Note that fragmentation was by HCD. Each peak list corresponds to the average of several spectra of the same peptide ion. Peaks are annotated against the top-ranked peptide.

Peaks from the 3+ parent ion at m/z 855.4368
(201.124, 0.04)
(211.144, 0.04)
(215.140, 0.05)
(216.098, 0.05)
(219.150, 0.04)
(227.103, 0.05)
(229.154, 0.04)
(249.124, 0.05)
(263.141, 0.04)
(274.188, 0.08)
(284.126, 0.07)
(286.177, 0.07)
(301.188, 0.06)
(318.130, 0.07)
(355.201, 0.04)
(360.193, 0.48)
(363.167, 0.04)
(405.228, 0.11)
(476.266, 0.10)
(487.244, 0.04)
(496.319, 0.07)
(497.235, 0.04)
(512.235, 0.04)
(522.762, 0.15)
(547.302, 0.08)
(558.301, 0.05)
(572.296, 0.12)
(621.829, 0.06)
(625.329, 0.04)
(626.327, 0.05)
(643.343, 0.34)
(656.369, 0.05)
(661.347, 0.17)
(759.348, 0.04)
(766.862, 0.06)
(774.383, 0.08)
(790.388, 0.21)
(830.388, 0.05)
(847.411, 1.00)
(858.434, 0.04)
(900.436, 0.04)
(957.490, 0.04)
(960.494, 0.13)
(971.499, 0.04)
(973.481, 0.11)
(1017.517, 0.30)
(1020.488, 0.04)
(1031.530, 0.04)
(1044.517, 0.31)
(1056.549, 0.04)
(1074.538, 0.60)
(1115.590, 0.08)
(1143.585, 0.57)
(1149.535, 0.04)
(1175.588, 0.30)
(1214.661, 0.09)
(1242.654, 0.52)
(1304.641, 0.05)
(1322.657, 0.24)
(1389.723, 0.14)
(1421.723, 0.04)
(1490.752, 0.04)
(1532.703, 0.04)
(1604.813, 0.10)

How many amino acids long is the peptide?
The peptide has 25 residues.

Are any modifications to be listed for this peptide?
No.

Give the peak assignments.
274.188: y(2), 405.228: y(3), 476.266: y(4), 547.302: y(5), 661.347: y(6), 790.388: y(7), 847.411: y(8), 960.494: y(9), 1017.517: y(10), 1074.538: y(11), 1175.588: y(12), 1322.657: y(13), 1421.723: y(14), 286.177: b(3), 973.481: b(9), 487.244: b(9)^2, 1044.517: b(10), 522.762: b(10)^2, 1143.585: b(11), 572.296: b(11)^2, 1242.654: b(12), 621.829: b(12)^2, 1389.723: b(13), 1604.813: b(16), 830.388: y(8)-NH3, 1304.641: y(13)-H2O, 1115.590: a(11), 1214.661: a(12), 216.098: int TGG, 249.124: int FT, 363.167: int FTGG

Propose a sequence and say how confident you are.
TALMDGRLDAVVFTGGIGENAAMVR
Est. probability: 99%
Runners-up: nothing close

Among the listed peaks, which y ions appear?
y2, y3, y4, y5, y6, y7, y8, y9, y10, y11, y12, y13 and y14.

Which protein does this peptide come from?
Acetate kinase (ackA, P0A6A3), residues 318 to 342.

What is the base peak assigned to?
That's y(8) at m/z 847.411, in other words the last 8 residues (GENAAMVR), charge 1+.